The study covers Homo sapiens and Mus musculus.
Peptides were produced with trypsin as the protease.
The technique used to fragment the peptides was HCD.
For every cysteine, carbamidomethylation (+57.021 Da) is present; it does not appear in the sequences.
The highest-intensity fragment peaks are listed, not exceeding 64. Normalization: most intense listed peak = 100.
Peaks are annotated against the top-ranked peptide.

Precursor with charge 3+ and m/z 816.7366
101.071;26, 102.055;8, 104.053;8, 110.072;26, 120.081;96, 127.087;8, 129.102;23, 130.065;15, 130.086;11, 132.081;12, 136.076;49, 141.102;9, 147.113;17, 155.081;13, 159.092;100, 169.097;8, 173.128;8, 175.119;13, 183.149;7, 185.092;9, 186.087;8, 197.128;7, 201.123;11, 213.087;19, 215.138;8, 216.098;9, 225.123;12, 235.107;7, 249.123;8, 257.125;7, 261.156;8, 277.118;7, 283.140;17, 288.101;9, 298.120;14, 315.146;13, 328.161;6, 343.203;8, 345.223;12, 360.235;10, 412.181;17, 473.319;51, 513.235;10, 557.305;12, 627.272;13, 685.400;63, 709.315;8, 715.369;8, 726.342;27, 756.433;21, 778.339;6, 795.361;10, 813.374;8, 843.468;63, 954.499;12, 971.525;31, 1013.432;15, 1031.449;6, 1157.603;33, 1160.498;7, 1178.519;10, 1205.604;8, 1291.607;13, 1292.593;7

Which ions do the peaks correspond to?
147.113 (y1 +K); 360.235 (y3 +GR); 473.319 (y4 +I); 685.400 (y6 +PD); 343.203 (y6(2+)); 756.433 (y7 +A); 843.468 (y8 +S); 971.525 (y9 +Q); 1157.603 (y10 +W); 155.081 (b2 +PG); 283.140 (b3 +Q); 412.181 (b4 +E); 513.235 (b5 +T); 627.272 (b6 +N); 726.342 (b7 +V); 813.374 (b8 +S); 1031.449 (b10 +MS); 1178.519 (b11 +F); 1291.607 (b12 +I); 129.102 (y1-H2O); 130.086 (y1-NH3); 954.499 (y9-NH3); 709.315 (b7-NH3); 795.361 (b8-H2O); 1013.432 (b10-H2O); 1160.498 (b11-H2O); 127.087 (a2); 141.102 (internal AP-CO); 169.097 (internal AP); 185.092 (internal PD-CO); 186.087 (internal GQ); 213.087 (internal PD); 216.098 (internal TN); 235.107 (internal SF); 315.146 (internal WQ); 101.071 (imm. Q); 102.055 (imm. E); 104.053 (imm. M); 120.081 (imm. F); 159.092 (imm. W)

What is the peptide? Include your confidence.
PGQETNVSMSFIWQSAPDIGRK
Match probability: 99%

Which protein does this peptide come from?
Gag-Pol polyprotein (gag-pro-pol, G4V4Z1, Mus musculus), residues 385 to 406; number of other genes with the same peptide: 13.

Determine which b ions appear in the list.
b2, b3, b4, b5, b6, b7, b8, b10, b11 and b12.

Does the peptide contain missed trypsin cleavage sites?
Yes; the enzyme missed 1, after R21.